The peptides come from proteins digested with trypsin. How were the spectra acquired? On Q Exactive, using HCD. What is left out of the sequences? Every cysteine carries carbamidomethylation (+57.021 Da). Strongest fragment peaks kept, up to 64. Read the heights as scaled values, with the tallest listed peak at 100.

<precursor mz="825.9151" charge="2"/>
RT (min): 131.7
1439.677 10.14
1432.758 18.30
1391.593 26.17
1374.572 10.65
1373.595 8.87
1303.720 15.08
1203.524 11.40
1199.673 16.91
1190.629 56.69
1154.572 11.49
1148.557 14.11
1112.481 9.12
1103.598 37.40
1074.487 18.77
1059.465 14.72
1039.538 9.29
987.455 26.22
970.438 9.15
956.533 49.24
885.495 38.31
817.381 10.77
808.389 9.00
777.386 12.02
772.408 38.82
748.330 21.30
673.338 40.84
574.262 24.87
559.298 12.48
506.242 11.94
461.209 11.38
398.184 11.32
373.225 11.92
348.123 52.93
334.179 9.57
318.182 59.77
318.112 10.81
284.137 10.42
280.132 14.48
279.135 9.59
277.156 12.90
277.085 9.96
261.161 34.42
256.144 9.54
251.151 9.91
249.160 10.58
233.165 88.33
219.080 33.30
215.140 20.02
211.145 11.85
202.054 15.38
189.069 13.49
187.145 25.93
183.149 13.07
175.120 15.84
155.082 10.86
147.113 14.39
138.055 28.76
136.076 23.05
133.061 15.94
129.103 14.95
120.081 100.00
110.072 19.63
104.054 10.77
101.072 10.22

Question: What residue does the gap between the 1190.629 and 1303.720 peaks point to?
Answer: It works out to 113.091, which fits leucine or isoleucine (L/I) (residue mass 113.084).

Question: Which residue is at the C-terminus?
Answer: Arginine, symbol R.

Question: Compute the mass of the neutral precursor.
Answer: 1649.816 Da [(m/z − 1.00728) × 2].

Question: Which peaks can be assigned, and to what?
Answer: {"104.05": "imm M", "120.08": "imm F", "155.08": "b2-CH4SO", "175.12": "y1", "219.08": "b2", "277.09": "int(M[+15.9949]E)", "348.12": "b3", "461.21": "b4", "559.30": "y5", "673.34": "y6", "748.33": "b7-H2O", "772.41": "y7", "885.50": "y8", "956.53": "y9", "1103.60": "y10", "1190.63": "y11", "1303.72": "y12", "1432.76": "y13"}

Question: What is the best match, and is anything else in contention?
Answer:
#1 AM[+15.9949]ELSFALVNGNNVR	99%

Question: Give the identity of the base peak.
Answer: Identity of m/z 120.081: imm F - the immonium ion of phenylalanine.

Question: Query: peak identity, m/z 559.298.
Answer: The identity of the m/z 559.298 peak is y5: the last 5 residues (GNNVR), charge 1+.